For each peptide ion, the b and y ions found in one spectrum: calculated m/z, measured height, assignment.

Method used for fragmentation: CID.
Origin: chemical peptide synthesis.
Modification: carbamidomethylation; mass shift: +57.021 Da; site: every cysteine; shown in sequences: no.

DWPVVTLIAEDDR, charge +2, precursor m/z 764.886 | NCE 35
(290.146 5%) [y2];
(302.114 16%) [b2];
(399.166 5%) [b3];
(405.173 9%) [y3];
(466.738 1%) [y8^2];
(498.235 11%) [b4];
(516.272 4%) [y9^2];
(534.215 42%) [y4];
(597.303 29%) [b5];
(605.253 74%) [y5];
(614.333 100%) [y11^2];
(698.351 26%) [b6];
(707.372 4%) [y12^2];
(718.337 56%) [y6];
(811.435 22%) [b7];
(831.421 16%) [y7];
(924.519 41%) [b8];
(932.468 48%) [y8];
(995.556 30%) [b9];
(1031.537 22%) [y9];
(1124.599 6%) [b10];
(1130.605 8%) [y10];
(1227.658 58%) [y11];
(1239.626 4%) [b11];
(1354.652 2%) [b12]

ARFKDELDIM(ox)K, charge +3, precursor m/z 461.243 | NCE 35
(228.146 2%) [b2];
(294.148 3%) [y2];
(309.672 10%) [b5^2];
(374.193 5%) [b6^2];
(375.214 3%) [b3];
(407.232 10%) [y3];
(430.735 8%) [b7^2];
(440.210 100%) [y7^2];
(488.248 11%) [b8^2];
(503.309 5%) [b4];
(504.258 1%) [y8^2];
(522.259 24%) [y4];
(544.790 5%) [b9^2];
(577.792 2%) [y9^2];
(618.336 6%) [b5];
(635.343 6%) [y5];
(764.386 2%) [y6]

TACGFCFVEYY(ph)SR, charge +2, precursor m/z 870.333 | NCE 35
(262.151 5%) [y2];
(333.123 1%) [b3];
(390.144 2%) [b4];
(505.181 24%) [y3];
(522.215 9%) [y7^2];
(537.213 5%) [b5];
(602.231 2%) [y8^2];
(668.244 45%) [y4];
(675.765 5%) [y9^2];
(697.243 4%) [b6];
(704.276 5%) [y10^2];
(784.291 100%) [y11^2];
(797.287 39%) [y5];
(819.809 6%) [y12^2];
(844.312 23%) [b7];
(896.355 31%) [y6];
(943.380 16%) [b8];
(1043.423 28%) [y7];
(1072.423 13%) [b9];
(1203.454 27%) [y8];
(1235.486 13%) [b10];
(1350.522 6%) [y9];
(1407.544 21%) [y10];
(1478.516 8%) [b11];
(1565.548 3%) [b12];
(1567.575 1%) [y11]

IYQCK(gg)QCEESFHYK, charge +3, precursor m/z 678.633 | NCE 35
(277.155 24%) [b2];
(310.176 15%) [y2];
(341.171 2%) [y5^2];
(404.195 2%) [b5^2];
(405.213 14%) [b3];
(447.235 10%) [y3];
(468.224 3%) [b6^2];
(470.214 3%) [y7^2];
(548.239 10%) [b7^2];
(550.229 31%) [y8^2];
(565.244 14%) [b4];
(594.303 13%) [y4];
(612.760 14%) [b8^2];
(614.259 19%) [y9^2];
(720.798 2%) [b10^2];
(735.328 34%) [y10^2];
(794.332 2%) [b11^2];
(807.382 28%) [b5];
(810.378 27%) [y6];
(815.343 63%) [y11^2];
(862.861 38%) [b12^2];
(879.372 90%) [y12^2];
(935.440 13%) [b6];
(939.421 16%) [y7];
(944.393 19%) [b13^2];
(960.904 100%) [y13^2];
(1095.471 2%) [b7];
(1099.451 13%) [y8];
(1224.514 1%) [b8];
(1227.510 3%) [y9]

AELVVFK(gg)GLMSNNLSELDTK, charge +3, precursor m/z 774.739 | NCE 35
(248.160 5%) [y2];
(303.161 1%) [y5^2];
(314.171 13%) [b3];
(363.187 7%) [y3];
(403.219 1%) [y7^2];
(413.239 21%) [b4];
(451.261 1%) [b7^2];
(460.240 3%) [y8^2];
(476.271 9%) [y4];
(512.308 19%) [b5];
(517.262 4%) [y9^2];
(536.313 5%) [b9^2];
(560.778 16%) [y10^2];
(601.834 6%) [b10^2];
(605.314 9%) [y5];
(626.298 23%) [y11^2];
(645.350 5%) [b11^2];
(659.376 18%) [b6];
(682.840 15%) [y12^2];
(692.346 56%) [y6];
(702.371 21%) [b12^2];
(711.351 50%) [y13^2];
(759.393 25%) [b13^2];
(805.430 13%) [y7];
(815.935 44%) [b14^2];
(832.420 26%) [y14^2];
(859.451 9%) [b15^2];
(901.514 28%) [b7];
(905.954 81%) [y15^2];
(919.473 12%) [y8];
(923.972 8%) [b16^2];
(955.488 100%) [y16^2];
(958.536 12%) [b8];
(980.514 16%) [b17^2];
(1005.022 59%) [y17^2];
(1033.516 9%) [y9];
(1038.027 8%) [b18^2];
(1061.564 74%) [y18^2];
(1071.620 15%) [b9];
(1088.551 7%) [b19^2];
(1120.548 17%) [y10];
(1126.086 2%) [y19^2];
(1202.660 12%) [b10];
(1251.589 3%) [y11];
(1289.692 3%) [b11]

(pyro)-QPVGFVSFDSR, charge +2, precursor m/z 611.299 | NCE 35
(262.151 32%) [y2];
(355.677 2%) [y6^2];
(365.182 8%) [b4];
(377.178 9%) [y3];
(507.256 7%) [y9^2];
(512.250 100%) [b5];
(524.246 10%) [y4];
(698.351 7%) [b7];
(710.347 64%) [y6];
(845.419 1%) [b8];
(857.415 3%) [y7];
(914.437 8%) [y8];
(960.446 2%) [b9];
(1047.478 1%) [b10]

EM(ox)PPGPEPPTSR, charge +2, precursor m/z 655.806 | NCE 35
(277.085 1%) [b2];
(517.767 100%) [y10^2];
(557.304 21%) [y5];
(754.308 2%) [b7];
(783.400 4%) [y7];
(937.474 3%) [y9];
(1034.526 6%) [y10]

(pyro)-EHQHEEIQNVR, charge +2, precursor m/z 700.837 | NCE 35
(249.098 30%) [b2];
(274.187 4%) [y2];
(377.157 45%) [b3];
(388.230 14%) [y3];
(507.225 7%) [b8^2];
(512.762 15%) [y8^2];
(514.216 30%) [b4];
(516.289 48%) [y4];
(564.247 6%) [b9^2];
(576.791 7%) [y9^2];
(613.781 9%) [b10^2];
(629.373 48%) [y5];
(643.258 45%) [b5];
(645.321 2%) [y10^2];
(758.416 83%) [y6];
(772.301 45%) [b6];
(885.385 30%) [b7];
(887.458 100%) [y7];
(1013.444 15%) [b8];
(1024.517 100%) [y8];
(1127.486 12%) [b9];
(1152.576 9%) [y9];
(1226.555 17%) [b10]

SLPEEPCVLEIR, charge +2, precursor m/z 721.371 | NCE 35
(288.203 1%) [y2];
(417.246 1%) [y3];
(530.330 2%) [y4];
(556.261 4%) [b5];
(621.313 100%) [y10^2];
(886.482 19%) [y7];
(912.413 1%) [b8];
(1015.524 4%) [y8];
(1025.497 1%) [b9];
(1241.620 3%) [y10]

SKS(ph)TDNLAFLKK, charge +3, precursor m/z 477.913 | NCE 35
(147.113 4%) [y1];
(216.134 15%) [b2];
(242.594 7%) [b4^2];
(268.184 12%) [y4^2];
(275.208 6%) [y2];
(300.107 5%) [b5^2];
(303.702 18%) [y5^2];
(357.129 3%) [b6^2];
(360.244 9%) [y6^2];
(383.133 8%) [b3];
(388.292 24%) [y3];
(413.671 18%) [b7^2];
(417.266 33%) [y7^2];
(449.189 30%) [b8^2];
(522.724 2%) [b9^2];
(525.303 16%) [y9^2];
(535.360 100%) [y4];
(579.266 1%) [b10^2];
(599.207 17%) [b5];
(606.397 84%) [y5];
(608.802 35%) [y10^2];
(643.313 3%) [b11^2];
(672.850 3%) [y11^2];
(713.250 24%) [b6];
(719.481 6%) [y6];
(826.334 12%) [b7];
(833.524 2%) [y7];
(897.371 4%) [b8];
(1044.440 1%) [b9];
(1157.524 3%) [b10]

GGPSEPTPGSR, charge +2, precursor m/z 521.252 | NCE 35
(299.135 2%) [b4];
(416.225 13%) [y4];
(428.178 45%) [b5];
(464.230 26%) [y9^2];
(614.326 100%) [y6];
(626.278 9%) [b7];
(743.368 7%) [y7];
(830.400 2%) [y8]